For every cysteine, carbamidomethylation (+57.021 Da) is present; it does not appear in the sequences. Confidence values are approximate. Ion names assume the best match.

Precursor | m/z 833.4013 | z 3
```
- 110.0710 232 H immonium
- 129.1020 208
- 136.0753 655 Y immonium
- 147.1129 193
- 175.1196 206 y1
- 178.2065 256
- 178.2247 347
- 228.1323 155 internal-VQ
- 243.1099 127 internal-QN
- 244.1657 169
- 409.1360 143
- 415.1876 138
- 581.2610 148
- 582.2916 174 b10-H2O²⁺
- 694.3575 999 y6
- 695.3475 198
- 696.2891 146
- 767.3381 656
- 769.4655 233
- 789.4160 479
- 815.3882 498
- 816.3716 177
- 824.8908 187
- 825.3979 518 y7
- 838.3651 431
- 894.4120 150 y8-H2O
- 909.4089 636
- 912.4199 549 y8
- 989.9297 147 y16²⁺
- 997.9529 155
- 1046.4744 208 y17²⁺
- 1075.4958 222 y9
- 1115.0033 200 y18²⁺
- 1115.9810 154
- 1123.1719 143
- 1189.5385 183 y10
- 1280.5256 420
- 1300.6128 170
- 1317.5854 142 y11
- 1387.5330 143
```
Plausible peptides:
  GLVHLCCNKVQNYSMPTSSFR (confidence 0.99)
Modified residues: only the fixed ones
Molecular formula: C106H168N32O32S3
Precursor mass error: +6.2 ppm
Share of listed intensity explained: 43%
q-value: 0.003
Residues whose order the peaks leave open: G1-V3, C6-V10, P16-F20

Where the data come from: The measurements used Orbitrap Fusion ETD as the mass spectrometer and HCD for fragmentation. Sample: chemically synthesised peptides.